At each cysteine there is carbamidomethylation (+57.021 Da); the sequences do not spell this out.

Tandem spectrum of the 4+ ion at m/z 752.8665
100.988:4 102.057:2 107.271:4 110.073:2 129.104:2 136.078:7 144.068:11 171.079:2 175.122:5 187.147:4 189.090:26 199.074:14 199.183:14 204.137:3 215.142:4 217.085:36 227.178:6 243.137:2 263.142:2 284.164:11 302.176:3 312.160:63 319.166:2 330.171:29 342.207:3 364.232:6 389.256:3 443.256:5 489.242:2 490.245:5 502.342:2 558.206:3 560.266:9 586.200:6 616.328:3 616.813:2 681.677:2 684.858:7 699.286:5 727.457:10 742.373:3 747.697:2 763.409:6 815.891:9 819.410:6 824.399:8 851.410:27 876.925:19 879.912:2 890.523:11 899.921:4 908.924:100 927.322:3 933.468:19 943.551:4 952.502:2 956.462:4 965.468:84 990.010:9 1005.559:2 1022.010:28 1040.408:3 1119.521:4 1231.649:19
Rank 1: DDVHHVSSLEIEPSYN(deam)GHDIPFSIDGK (50%)
Observed mass: 3007.437 Da
Fragment matches:
100.988 4 n/a
102.057 2 E immonium
107.271 4 n/a
110.073 2 H immonium
129.104 2 y1-H2O+
136.078 7 Y immonium
144.068 11 n/a
171.079 2 n/a
175.122 5 n/a
187.147 4 n/a
189.090 26 n/a
199.074 14 n/a
199.183 14 n/a
204.137 3 y2+
215.142 4 n/a
217.085 36 n/a
227.178 6 n/a
243.137 2 n/a
263.142 2 n/a
284.164 11 n/a
302.176 3 n/a
312.160 63 n/a
319.166 2 y3+
330.171 29 n/a
342.207 3 n/a
364.232 6 n/a
389.256 3 n/a
443.256 5 n/a
489.242 2 n/a
490.245 5 n/a
502.342 2 n/a
558.206 3 n/a
560.266 9 b10++
586.200 6 n/a
616.328 3 n/a
616.813 2 b11++
681.677 2 n/a
684.858 7 n/a
699.286 5 n/a
727.457 10 n/a
742.373 3 n/a
747.697 2 n/a
763.409 6 y7+
815.891 9 y15-NH3++
819.410 6 n/a
824.399 8 y15++
851.410 27 n/a
876.925 19 n/a
879.912 2 y16-H2O++
890.523 11 n/a
899.921 4 n/a
908.924 100 n/a
927.322 3 n/a
933.468 19 n/a
943.551 4 n/a
952.502 2 n/a
956.462 4 n/a
965.468 84 n/a
990.010 9 n/a
1005.559 2 n/a
1022.010 28 n/a
1040.408 3 n/a
1119.521 4 b10+
1231.649 19 n/a

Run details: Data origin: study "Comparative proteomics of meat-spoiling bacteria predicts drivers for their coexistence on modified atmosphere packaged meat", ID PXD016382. Experimental condition: material: bacterial cells; medium: meat simulation medium; time: exponential growth phase. Digestion: trypsin. Spectra were recorded on Q Exactive HF-X using HCD fragmentation.